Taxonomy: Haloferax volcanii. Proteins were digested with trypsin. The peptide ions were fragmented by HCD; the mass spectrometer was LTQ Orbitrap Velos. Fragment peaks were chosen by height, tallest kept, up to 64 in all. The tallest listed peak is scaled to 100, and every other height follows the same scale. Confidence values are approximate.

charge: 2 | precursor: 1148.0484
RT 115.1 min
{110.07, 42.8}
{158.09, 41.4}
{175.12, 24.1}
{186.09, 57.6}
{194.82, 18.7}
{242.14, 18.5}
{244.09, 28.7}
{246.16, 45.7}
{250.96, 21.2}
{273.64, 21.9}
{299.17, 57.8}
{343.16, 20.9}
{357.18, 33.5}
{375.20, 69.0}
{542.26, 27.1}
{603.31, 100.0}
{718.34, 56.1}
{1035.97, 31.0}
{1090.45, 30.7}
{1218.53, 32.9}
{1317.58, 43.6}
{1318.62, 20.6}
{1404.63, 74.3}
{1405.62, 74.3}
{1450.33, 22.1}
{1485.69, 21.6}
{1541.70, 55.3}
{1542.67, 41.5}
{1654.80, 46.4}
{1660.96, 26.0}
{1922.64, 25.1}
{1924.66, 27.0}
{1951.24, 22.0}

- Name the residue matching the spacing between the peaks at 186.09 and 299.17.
  Peak-to-peak difference 113.08; matches leucine or isoleucine (L/I), residue mass 113.08.

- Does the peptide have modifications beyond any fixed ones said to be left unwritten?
  None.

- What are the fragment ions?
  175.12  y1
246.16  y2
375.20  y3
603.31  y5
718.34  y6
1090.45  y10
1218.53  y11
1317.58  y12
1404.63  y13
1541.70  y14
1654.80  y15
186.09  b2
299.17  b3
542.26  b5
158.09  a2
244.09  int(QD)
343.16  int(QDV)
357.18  int(LQD)
110.07  imm. H
1405.62  y13 iso1

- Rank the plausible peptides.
  * NALQDVLHSVQGEADDLDEAR - near certain, 99%

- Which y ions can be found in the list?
  y1, y2, y3, y5, y6, y10, y11, y12, y13, y14 and y15.

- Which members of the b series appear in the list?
  b2, b3 and b5.

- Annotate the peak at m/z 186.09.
  Identity of m/z 186.09: b2 - the first 2 residues (NA), charge 1+.

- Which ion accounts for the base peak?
  The peak at m/z 603.31 is y5: the last 5 residues (LDEAR), charge 1+.